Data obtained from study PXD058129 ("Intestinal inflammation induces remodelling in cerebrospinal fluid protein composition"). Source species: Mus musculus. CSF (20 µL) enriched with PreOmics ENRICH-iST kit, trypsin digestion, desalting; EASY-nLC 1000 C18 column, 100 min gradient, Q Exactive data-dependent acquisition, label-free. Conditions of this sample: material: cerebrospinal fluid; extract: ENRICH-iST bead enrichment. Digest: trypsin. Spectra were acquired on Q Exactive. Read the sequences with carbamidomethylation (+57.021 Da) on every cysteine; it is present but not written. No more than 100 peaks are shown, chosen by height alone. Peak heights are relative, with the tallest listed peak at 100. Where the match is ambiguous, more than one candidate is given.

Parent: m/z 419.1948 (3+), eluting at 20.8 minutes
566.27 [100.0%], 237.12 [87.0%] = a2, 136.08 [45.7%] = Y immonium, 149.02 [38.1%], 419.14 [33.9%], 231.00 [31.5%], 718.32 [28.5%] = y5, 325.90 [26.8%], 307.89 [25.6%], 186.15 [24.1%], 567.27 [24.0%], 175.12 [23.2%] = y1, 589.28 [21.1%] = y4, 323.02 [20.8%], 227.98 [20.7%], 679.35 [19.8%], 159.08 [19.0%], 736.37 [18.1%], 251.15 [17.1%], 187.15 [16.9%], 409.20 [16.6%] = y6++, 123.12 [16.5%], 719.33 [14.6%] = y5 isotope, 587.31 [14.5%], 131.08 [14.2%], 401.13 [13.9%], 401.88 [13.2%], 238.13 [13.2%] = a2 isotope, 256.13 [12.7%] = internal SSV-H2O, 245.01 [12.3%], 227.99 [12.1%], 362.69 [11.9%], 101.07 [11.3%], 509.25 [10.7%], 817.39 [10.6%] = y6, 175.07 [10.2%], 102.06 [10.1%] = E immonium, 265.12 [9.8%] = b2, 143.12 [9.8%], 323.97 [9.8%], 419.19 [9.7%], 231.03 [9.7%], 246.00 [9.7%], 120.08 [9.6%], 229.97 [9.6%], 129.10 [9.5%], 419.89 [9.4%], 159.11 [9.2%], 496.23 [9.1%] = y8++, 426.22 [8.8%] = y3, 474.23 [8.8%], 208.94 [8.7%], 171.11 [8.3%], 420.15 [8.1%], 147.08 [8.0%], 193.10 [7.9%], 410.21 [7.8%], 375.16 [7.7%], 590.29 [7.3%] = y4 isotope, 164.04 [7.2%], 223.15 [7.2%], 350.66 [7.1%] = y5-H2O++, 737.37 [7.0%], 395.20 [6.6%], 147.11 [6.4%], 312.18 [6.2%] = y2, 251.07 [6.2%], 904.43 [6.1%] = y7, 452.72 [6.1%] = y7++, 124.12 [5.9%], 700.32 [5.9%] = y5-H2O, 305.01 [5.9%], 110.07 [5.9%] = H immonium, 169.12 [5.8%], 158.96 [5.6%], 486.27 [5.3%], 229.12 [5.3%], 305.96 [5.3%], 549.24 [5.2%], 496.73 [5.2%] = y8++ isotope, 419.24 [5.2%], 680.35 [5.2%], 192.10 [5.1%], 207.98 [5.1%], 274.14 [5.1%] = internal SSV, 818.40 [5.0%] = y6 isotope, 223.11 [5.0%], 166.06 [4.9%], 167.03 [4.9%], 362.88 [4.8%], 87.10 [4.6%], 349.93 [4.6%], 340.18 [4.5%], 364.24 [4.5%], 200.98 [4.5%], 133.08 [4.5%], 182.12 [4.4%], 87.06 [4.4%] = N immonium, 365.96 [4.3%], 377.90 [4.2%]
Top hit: TYSSVEYNHR (prob. 0.99)
Molecular formula: C54H78N16O19 | Intensity explained: 29% | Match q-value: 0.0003 | Species: Mus musculus | Order taken from the database: T1-Y2
Further peaks fit a co-eluting peptide: TGIGNGYR (2+, m/z 419.21): 159.08 (b2), 395.20 (y3), 509.25 (y4), 566.27 (y5), 679.35 (y6), 736.37 (y7)